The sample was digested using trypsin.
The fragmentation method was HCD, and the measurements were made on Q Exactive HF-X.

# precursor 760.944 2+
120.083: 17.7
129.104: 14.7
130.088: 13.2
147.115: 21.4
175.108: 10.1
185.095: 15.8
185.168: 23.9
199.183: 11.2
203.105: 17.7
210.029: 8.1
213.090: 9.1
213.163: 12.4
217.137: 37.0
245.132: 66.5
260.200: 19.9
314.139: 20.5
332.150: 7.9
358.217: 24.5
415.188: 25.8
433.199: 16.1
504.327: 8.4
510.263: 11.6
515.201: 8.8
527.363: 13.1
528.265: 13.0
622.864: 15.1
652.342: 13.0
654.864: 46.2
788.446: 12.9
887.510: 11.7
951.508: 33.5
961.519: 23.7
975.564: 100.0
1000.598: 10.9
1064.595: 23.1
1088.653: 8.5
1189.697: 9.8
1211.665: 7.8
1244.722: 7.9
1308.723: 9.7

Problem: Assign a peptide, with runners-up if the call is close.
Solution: IVPFIYNM[Oxidation]PAVLK (confidence 0.99)

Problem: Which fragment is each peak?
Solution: 147.115 y1; 260.200 y2; 527.363 y5; 788.446 y7; 951.508 y8; 1064.595 y9; 1211.665 y10; 1308.723 y11; 654.864 y11++; 213.163 b2; 129.104 y1-H2O; 130.088 y1-NH3; 887.510 y8-CH4SO; 1000.598 y9-CH4SO; 1244.722 y11-CH4SO; 622.864 y11-CH4SO++; 185.168 a2; 358.217 internal-PFI; 120.083 immonium F
Probable co-eluting peptide: TTETLPLIFEQTK, charge 2, m/z 760.93; its peaks: 203.105 b2; 332.150 b3; 433.199 b4; 652.342 y5; 975.564 y8; 1088.653 y9; 1189.697 y10